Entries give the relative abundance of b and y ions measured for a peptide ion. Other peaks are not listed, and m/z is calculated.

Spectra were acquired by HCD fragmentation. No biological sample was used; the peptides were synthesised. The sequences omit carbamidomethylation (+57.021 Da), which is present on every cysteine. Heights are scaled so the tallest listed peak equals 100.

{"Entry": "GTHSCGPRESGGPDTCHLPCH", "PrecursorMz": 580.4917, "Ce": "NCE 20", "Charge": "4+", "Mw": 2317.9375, "peak_mz": [156.077, 159.076, 296.135, 332.155, 383.167, 412.171, 413.160, 462.694, 526.244, 592.249, 592.923, 598.574, 636.269, 646.266, 663.303, 669.272, 675.277, 698.289, 720.963, 721.963, 748.813, 828.828], "rel": [45, 11, 17, 18, 11, 6, 48, 85, 22, 7, 8, 60, 77, 19, 26, 7, 95, 89, 41, 100, 12, 11], "ion": ["y1+", "b2+", "b3+", "y5++", "b4+", "y6++", "y3+", "y7++", "y4+", "b12++", "y16+++", "b17+++", "b18+++", "y17+++", "y5+", "y12++", "y18+++", "b14++", "y19+++", "b20+++", "b15++", "b16++"]}

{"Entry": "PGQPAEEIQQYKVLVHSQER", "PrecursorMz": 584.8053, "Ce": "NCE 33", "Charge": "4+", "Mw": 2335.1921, "peak_mz": [155.081, 175.119, 283.140, 328.659, 378.193, 380.193, 420.235, 432.220, 434.735, 451.230, 484.270, 505.607, 519.252, 543.302, 548.317, 580.273, 586.316, 629.330, 629.849, 653.009, 656.311, 678.353, 685.360, 693.878, 709.315, 734.875, 755.379, 757.907, 814.449, 822.399, 868.464, 878.971, 943.492, 950.458, 967.532, 979.010, 1027.537, 1095.627, 1386.749], "rel": [18, 12, 68, 21, 4, 4, 3, 6, 5, 6, 8, 2, 35, 7, 13, 13, 6, 6, 13, 7, 39, 2, 100, 15, 18, 4, 25, 16, 15, 7, 26, 12, 19, 3, 17, 17, 13, 7, 3], "ion": ["b2+", "y1+", "b3+", "y5++", "y6++", "b4+", "y10+++", "y3+", "y7++", "b5+", "y8++", "y12+++", "y4+", "y13+++", "y9++", "b6+", "y14+++", "y15+++", "y10++", "y16+++", "y5+", "b18+++", "y17+++", "y11++", "b7+", "b13++", "y6+", "y12++", "y13++", "b8+", "y7+", "y14++", "y15++", "b9+", "y8+", "y16++", "y17++", "y9+", "y11+"]}

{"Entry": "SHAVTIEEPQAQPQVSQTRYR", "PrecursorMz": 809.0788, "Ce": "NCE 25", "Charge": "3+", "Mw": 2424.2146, "peak_mz": [225.098, 296.135, 395.204, 496.251, 567.804, 609.336, 667.352, 779.908, 808.407, 844.429, 867.421, 908.950, 965.492, 1016.016, 1065.551, 1101.069], "rel": [33, 31, 19, 5, 4, 3, 3, 31, 56, 15, 5, 41, 27, 82, 51, 100], "ion": ["b2+", "b3+", "b4+", "b5+", "y9++", "b6+", "y11++", "y13++", "b15++", "y14++", "b8+", "y15++", "y16++", "y17++", "y18++", "y19++"]}